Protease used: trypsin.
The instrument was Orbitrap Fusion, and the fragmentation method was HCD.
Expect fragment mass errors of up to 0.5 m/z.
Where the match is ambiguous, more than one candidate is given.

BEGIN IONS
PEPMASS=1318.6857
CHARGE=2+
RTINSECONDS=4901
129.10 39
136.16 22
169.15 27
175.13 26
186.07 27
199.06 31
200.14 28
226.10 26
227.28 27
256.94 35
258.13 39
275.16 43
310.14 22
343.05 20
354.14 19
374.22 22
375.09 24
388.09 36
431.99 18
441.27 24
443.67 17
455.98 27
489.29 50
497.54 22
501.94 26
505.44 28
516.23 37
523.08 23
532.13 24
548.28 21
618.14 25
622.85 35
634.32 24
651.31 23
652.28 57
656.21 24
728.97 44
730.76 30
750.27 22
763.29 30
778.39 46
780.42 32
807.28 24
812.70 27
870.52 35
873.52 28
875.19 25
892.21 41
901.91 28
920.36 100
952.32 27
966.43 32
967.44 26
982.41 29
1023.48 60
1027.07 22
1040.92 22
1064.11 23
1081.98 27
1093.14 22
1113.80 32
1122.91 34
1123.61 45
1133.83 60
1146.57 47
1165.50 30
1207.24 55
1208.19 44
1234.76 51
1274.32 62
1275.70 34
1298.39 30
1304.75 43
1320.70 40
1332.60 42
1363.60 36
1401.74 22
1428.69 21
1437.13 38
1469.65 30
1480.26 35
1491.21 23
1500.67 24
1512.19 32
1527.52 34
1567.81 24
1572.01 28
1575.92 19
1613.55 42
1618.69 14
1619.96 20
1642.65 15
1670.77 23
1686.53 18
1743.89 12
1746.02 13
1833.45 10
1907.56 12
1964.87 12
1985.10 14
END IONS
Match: IYDQMLRPEWPALGSVQYTIQK (confident, 99%)
PTMs: none
Monoisotopic mass: 2635.3468 Da
Mass error: +3.8 ppm
Bond coverage: 14 of 21
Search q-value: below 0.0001
Measured neutral mass: 2635.357 Da
Residues the ladder does not order: I1-D3, Q4-M5, L6-R7, P11-A12, S15-V16, Q21-K22
Assigned peaks:
- y1-H2O, 129.10
- immonium Y, 136.16
- y2, 275.16
- b3-H2O, 374.22
- y3, 388.09
- y4, 489.29
- b5-NH3 or y5-H2O, 634.32
- b5, 651.31
- y5, 652.28
- y6-NH3, 763.29
- y6, 780.42
- b7, 920.36
- y8, 966.43
- y9, 1023.48
- y19(2+), 1122.91
- b9, 1146.57
- y12, 1304.75
- b10, 1332.60
- b12, 1500.67
- b13, 1613.55
- y14, 1619.96
- b14, 1670.77
- b17, 1985.10